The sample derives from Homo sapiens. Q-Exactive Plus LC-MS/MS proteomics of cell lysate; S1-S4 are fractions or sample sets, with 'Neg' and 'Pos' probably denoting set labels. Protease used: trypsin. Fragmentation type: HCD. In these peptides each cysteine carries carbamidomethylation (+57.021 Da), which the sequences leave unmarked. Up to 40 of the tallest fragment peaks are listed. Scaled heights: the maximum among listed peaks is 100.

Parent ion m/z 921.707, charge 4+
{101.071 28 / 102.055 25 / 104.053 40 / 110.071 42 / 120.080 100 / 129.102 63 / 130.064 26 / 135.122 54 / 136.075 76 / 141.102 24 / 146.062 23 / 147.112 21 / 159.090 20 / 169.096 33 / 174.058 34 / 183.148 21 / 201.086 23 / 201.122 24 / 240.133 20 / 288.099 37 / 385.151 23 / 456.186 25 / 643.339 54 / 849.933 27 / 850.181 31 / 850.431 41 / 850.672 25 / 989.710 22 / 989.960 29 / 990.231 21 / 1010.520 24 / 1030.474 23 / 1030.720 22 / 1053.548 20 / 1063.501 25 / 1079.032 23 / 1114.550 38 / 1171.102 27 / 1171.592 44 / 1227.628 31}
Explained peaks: 147.112 (y1 +K) | 643.339 (y6) | 1079.032 (y18(2+)) | 1114.550 (y19(2+) +A) | 1171.102 (y20(2+) +L) | 1227.628 (y21(2+) +L) | 849.933 (y30(4+)) | 174.058 (b1 +(+42.01)-M) | 288.099 (b2 +N) | 385.151 (b3 +P) | 456.186 (b4 +A) | 129.102 (y1-H2O) | 146.062 (a1) | 141.102 (int(PA-CO)) | 169.096 (int(PA)) | 201.086 (int(AE)) | 201.122 (int(VT)) | 240.133 (int(PAA)) | 101.071 (imm(Q)) | 102.055 (imm(E)) | 104.053 (imm(M)) | 110.071 (imm(H)) | 120.080 (imm(F)) | 136.075 (imm(Y)) | 850.181 (y30(4+) isotope) | 850.431 (y30(4+) 2nd isotope)
Proposed peptide: (+42.01)-MNPAAEAEFNILLATDSYKVTHYKQYPPNTSK (fairly confident, 90%)
Bonds covered: 10 of 31; From protein: Nicotinamide phosphoribosyltransferase (NAMPT, P43490); Taxon: Homo sapiens; Residues whose order the peaks leave open: A5-I11, T15-Y26, P27-S31